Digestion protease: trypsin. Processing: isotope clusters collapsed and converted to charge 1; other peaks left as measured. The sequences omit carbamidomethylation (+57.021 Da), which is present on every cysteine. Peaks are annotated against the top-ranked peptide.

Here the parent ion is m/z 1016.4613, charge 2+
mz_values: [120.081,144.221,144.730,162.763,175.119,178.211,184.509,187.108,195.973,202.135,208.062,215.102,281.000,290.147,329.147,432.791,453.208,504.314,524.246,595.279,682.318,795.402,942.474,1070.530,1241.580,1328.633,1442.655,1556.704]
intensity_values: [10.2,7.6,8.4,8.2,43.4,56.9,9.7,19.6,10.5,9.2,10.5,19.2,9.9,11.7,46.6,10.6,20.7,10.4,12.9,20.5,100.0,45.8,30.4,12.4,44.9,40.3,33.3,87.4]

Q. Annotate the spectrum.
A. 120.081 (immonium F); 175.119 (y1); 187.108 (a2); 215.102 (b2); 290.147 (y2); 329.147 (b3); 453.208 (y3); 524.246 (y4); 595.279 (y5); 682.318 (y6); 795.402 (y7); 942.474 (y8); 1070.530 (y9); 1241.580 (y11); 1328.633 (y12); 1442.655 (y13); 1556.704 (y14)

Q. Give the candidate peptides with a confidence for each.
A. DVNFNNSGNQFLSAAYDR, confident, 99%

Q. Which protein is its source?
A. Pre-mRNA-processing factor 17 (LOC113500510, A0A7E5WAB3, Trichoplusia ni), residues 333 to 350.

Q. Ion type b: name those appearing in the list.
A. b2 and b3.

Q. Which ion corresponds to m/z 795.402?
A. The peak at m/z 795.402 comes from y7, that is, the last 7 residues (LSAAYDR), charge 1+.